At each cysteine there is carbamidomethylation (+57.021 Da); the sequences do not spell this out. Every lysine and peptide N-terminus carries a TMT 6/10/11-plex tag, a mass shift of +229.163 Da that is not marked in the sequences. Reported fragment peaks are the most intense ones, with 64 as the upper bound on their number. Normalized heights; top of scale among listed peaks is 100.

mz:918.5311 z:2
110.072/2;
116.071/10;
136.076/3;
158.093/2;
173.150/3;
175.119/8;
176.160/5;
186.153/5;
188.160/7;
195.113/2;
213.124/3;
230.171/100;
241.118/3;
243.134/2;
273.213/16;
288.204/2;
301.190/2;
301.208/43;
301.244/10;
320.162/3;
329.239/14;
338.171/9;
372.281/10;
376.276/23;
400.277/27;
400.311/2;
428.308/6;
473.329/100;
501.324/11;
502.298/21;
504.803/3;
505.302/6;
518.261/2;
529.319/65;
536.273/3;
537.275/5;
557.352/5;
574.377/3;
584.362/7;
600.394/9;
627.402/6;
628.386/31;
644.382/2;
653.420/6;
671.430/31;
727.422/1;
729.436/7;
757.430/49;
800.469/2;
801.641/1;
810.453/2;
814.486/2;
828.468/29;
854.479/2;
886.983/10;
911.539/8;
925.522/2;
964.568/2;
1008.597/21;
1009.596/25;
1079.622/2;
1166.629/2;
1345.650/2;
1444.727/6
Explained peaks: [(376.276, "y1"), (473.329, "y2"), (574.377, "y3"), (671.430, "y4"), (814.486, "y5"), (911.539, "y6"), (1008.597, "y7"), (504.803, "y7²⁺"), (1079.622, "y8"), (301.208, "b1"), (400.277, "b2"), (529.319, "b3"), (628.386, "b4"), (757.430, "b5"), (828.468, "b6"), (925.522, "b7"), (557.352, "y3-NH3"), (653.420, "y4-H2O"), (810.453, "b6-H2O"), (273.213, "a1"), (372.281, "a2"), (501.324, "a3"), (600.394, "a4"), (729.436, "a5"), (800.469, "a6"), (195.113, "int(PP)"), (213.124, "int(PE(me)-CO)"), (241.118, "int(PE(me))"), (320.162, "int(PPE(me)-H2O)"), (338.171, "int(PPE(me))"), (536.273, "int(PPE(me)PT)"), (230.171, "cleaved tag"), (1009.596, "y7 isotope")]
Rank 1: AVEVEAPPE(me)PTPK
Probability correct: 90%
Could also be: none
Error: +1.7 ppm
Matched intensity: 80%
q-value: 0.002
Source protein: Titin (Ttn, A2ASS6)
Location: 12775-12787
Taxon: Mus musculus
Measured neutral mass: 1835.048 Da

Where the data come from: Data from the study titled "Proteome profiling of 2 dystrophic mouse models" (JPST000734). Organism(s): Mus musculus. Recorded for this sample: strain: C57BL/6 background; material: tibialis anterior muscle; health: mixed: healthy and Duchenne muscular dystrophy models; time: 80 weeks of age; multiplexed genotypes: wild type, mdx, mdx52 (3 mice each); fraction: IEF fraction 53. Protein cleavage by trypsin. The peptide ions were fragmented by HCD; the mass spectrometer was Q Exactive.